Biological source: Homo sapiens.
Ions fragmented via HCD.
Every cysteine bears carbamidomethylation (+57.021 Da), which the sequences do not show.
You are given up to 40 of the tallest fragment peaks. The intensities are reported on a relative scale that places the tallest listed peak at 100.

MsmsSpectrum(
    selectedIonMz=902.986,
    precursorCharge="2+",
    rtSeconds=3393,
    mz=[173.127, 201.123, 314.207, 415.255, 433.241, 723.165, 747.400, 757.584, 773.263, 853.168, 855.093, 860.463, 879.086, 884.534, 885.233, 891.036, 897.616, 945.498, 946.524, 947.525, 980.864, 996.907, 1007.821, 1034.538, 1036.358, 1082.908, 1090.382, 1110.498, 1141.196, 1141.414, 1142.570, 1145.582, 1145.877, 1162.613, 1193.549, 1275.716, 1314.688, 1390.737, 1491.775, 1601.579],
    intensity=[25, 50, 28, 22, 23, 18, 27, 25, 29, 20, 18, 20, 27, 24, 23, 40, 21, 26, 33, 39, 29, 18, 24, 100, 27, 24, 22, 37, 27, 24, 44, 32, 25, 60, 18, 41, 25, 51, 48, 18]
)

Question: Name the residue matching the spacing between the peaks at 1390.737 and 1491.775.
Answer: Between the peaks lies a gap of 101.038, matching threonine (T), for which the residue mass is 101.048.

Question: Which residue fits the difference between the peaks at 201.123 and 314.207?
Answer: The gap is 113.084, which matches leucine or isoleucine (L/I), residue mass 113.084.

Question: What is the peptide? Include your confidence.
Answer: SLITDLQSSISNLSQAK
Estimated confidence: 99%
Runners-up: -

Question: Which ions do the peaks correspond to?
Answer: a2 at 173.127, b2 at 201.123, b3 at 314.207, b4 at 415.255, y4 at 433.241, y7 at 747.400, b9 at 945.498, y9 at 947.525, y10 at 1034.538, b11 at 1145.582, y11 at 1162.613, y13 at 1390.737, y14 at 1491.775

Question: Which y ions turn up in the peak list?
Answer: y4, y7, y9, y10, y11, y13 and y14.